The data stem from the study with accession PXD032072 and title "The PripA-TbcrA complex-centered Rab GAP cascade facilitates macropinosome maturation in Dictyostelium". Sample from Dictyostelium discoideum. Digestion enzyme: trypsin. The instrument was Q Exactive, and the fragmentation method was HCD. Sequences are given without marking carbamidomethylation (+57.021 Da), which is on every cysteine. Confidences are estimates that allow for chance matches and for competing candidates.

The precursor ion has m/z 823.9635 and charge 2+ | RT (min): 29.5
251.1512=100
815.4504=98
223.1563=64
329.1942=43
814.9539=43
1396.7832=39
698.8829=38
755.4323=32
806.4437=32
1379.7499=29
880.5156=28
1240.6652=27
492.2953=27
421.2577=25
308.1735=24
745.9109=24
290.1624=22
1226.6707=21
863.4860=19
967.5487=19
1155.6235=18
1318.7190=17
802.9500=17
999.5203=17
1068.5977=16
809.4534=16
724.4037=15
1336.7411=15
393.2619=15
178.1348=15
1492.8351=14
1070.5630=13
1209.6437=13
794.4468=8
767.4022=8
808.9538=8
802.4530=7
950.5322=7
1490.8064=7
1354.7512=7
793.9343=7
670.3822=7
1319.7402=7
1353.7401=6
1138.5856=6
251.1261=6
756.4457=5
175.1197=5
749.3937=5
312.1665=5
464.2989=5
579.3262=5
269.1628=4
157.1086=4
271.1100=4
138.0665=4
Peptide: HLGLASTSPLAGGRPGR 99%
Modifications: none; Elemental formula: C70H119N25O21; Calculated mass: 1645.9012 Da; Precursor error: +6.8 ppm; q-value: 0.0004; Organism: Dictyostelium discoideum; Measured neutral mass: 1645.912 Da; Order not shown by the fragments: P9-L10, A11-R14, P15-G16
Matched peaks:
157.11: y1-H2O
175.12: y1
223.16: a2
251.15: b2
290.16: b3-H2O
308.17: b3
312.17: y3-NH3
329.19: y3
393.26: a4
421.26: b4
464.30: a5
492.30: b5
579.33: b6
670.38: y7
698.88: y15²⁺
749.39: b8-H2O
755.43: y16²⁺
767.40: b8
814.95: p-H2O²⁺
815.45: p-NH3²⁺
863.49: y9-NH3
880.52: y9
967.55: y10
1068.60: y11
1155.62: y12
1209.64: y13-NH3
1226.67: y13
1318.72: b14
1379.75: y15-NH3
1396.78: y15
1492.84: y16-NH3